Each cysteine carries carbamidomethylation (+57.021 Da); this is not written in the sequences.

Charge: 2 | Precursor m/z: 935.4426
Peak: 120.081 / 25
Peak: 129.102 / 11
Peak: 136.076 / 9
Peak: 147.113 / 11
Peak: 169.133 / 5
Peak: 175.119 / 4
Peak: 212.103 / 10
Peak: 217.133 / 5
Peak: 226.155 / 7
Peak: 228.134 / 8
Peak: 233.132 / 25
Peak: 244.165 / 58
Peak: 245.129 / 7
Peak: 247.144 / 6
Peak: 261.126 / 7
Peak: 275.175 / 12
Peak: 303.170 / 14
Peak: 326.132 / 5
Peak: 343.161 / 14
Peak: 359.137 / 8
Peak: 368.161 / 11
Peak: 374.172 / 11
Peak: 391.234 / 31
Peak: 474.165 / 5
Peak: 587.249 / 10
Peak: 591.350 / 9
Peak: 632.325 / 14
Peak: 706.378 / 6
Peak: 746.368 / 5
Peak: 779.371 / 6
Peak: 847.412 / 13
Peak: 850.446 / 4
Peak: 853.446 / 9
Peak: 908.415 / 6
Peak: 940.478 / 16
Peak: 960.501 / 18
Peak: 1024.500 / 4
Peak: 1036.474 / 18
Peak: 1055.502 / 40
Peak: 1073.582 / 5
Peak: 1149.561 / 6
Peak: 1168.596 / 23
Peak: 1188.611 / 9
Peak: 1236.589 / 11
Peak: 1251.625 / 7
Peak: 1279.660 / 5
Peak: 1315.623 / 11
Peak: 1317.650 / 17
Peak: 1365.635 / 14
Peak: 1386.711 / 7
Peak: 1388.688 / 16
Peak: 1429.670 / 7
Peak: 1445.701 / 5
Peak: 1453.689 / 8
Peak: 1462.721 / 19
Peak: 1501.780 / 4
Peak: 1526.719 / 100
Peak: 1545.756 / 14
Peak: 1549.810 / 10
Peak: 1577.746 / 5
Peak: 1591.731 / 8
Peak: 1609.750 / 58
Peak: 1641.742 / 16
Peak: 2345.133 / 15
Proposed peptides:
1) M[Oxidation]LPFESIQEAEM[Oxidation]SLGR - 0.99
Chemical formula: C79H128N20O28S2
Mass error: +3.1 ppm
Order not shown by the fragments: M1-L2, P3-F4, A10-G15
Identified fragments:
y14: 1609.750
a2: 233.132
imm F: 120.081
y9: 1036.474
y14-CH4SO: 1545.756
y12: 1365.635
y11: 1236.589
internal-PFE: 374.172
y14-H2O: 1591.731
b2: 261.126
y8: 908.415
y7: 779.371
y10: 1149.561
y1: 175.119

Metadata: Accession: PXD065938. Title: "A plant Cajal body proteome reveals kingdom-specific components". In terms of species, the sample is from Nicotiana benthamiana. Experimental condition: material: leaf nuclear fractions and isolated Cajal bodies; extract: fluorescence-activated sorted nuclei and particles, crosslink reversed; method: label-free, Orbitrap Exploris 480, top20 HCD; pooled peak list. Digested with trypsin. Peaks come from MaxQuant's processed lists, in which most multiply charged fragments are given as 1+.